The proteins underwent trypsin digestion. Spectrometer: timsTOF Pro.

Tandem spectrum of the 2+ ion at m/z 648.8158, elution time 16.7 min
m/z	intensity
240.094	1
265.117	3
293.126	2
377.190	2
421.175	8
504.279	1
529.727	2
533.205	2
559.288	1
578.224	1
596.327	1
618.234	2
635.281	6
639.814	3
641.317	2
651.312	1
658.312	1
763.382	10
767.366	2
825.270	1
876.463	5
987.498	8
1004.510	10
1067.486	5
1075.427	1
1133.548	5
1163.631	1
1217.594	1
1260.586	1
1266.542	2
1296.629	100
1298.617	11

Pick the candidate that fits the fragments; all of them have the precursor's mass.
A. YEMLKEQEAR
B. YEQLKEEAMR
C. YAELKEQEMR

Candidate B: YEQLKEEAMR. Matched b and y ions per candidate: 2 for A, 7 for B and 1 for C.

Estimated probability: 0.99
Matched peaks: 265.12 [a2+] | 377.19 [y3+] | 421.18 [b3+] | 635.28 [y5+] | 639.81 [p-H2O++] | 763.38 [y6+] | 876.46 [y7+] | 987.50 [y8-NH3+] | 1004.51 [y8+] | 1133.55 [y9+] | 1296.63 [p+]